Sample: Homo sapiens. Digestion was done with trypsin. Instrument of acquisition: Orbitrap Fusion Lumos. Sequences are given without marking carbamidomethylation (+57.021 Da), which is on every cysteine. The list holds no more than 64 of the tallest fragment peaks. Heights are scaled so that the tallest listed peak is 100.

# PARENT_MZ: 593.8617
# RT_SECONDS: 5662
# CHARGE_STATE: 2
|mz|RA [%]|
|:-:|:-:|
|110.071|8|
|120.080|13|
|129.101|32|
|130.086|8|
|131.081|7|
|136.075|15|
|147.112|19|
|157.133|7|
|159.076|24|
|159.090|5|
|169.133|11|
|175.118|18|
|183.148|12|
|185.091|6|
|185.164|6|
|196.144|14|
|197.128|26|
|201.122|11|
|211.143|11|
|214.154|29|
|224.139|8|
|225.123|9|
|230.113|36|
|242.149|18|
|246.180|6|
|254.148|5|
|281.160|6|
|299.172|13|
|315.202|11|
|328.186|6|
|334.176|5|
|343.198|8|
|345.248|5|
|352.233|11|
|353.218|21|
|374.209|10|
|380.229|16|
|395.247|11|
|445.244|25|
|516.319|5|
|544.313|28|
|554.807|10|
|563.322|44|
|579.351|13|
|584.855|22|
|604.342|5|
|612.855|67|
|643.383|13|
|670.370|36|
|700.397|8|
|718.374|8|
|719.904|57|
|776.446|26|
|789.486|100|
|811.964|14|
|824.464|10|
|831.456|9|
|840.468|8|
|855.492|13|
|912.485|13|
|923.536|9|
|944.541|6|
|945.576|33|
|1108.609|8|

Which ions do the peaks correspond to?
y1+ +K 147.112, y2+ +V 246.180, y3+ +V 345.248, y5+ +YA 579.351, y7+ +PL 789.486, y7++ 395.247, y9+ +GV 945.576, b2+ +QL 242.149, b3+ +G 299.172, y1-H2O+ 129.101, y1-NH3+ 130.086, b2-H2O+ 224.139, b2-NH3+ 225.123, b3-H2O+ 281.160, b4-H2O+ 380.229, b8-H2O+ 824.464, b9-H2O+ 923.536, a2+ 214.154, parent-H2O++ 584.855, int(GVP) 254.148, int(YAV) 334.176, int(PLY) 374.209, int(PLYA) 445.244, int(PLYAV) 544.313, int(PLYAVV) 643.383, immonium Y 136.075

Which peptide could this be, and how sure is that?
#1 QLGVPLYAVVK, secure

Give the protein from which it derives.
Peroxiredoxin-like 2A (PRXL2A, Q9BRX8), residues 104 to 114.